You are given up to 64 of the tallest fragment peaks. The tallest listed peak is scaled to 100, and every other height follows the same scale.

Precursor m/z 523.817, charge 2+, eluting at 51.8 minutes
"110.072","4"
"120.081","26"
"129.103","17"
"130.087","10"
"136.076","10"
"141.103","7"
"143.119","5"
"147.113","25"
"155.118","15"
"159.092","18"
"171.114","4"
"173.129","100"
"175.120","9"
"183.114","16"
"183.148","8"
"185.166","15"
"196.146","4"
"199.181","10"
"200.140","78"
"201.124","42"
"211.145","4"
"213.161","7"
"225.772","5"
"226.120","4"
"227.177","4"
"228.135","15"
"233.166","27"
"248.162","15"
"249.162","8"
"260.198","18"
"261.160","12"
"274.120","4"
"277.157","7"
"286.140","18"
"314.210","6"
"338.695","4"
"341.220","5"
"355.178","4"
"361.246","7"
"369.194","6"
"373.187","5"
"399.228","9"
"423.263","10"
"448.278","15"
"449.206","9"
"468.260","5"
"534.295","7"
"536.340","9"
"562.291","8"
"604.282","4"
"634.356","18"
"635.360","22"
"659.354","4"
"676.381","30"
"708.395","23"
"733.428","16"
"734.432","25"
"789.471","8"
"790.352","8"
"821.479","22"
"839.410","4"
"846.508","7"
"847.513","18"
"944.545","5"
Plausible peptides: {"SIIVWSLTK": "45%", "SIIVWSITK": "25%", "SLIVWSLTK": "25%"}
The I/L forms fit the peaks equally well.
Precursor neutral mass: 1045.619 Da
Ion assignments (best match):
mz,ion
147.11,y(1)
248.16,y(2)
361.25,y(3)
448.28,y(4)
634.36,y(5)
733.43,y(6)
846.51,y(7)
201.12,b(2)
314.21,b(3)
129.10,y(1)-H2O
130.09,y(1)-NH3
183.11,b(2)-H2O
173.13,a(2)
355.18,VWS-H2O internal
373.19,VWS internal
159.09,imm W

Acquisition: Enzyme used for proteolysis: trypsin. Fragmentation: HCD.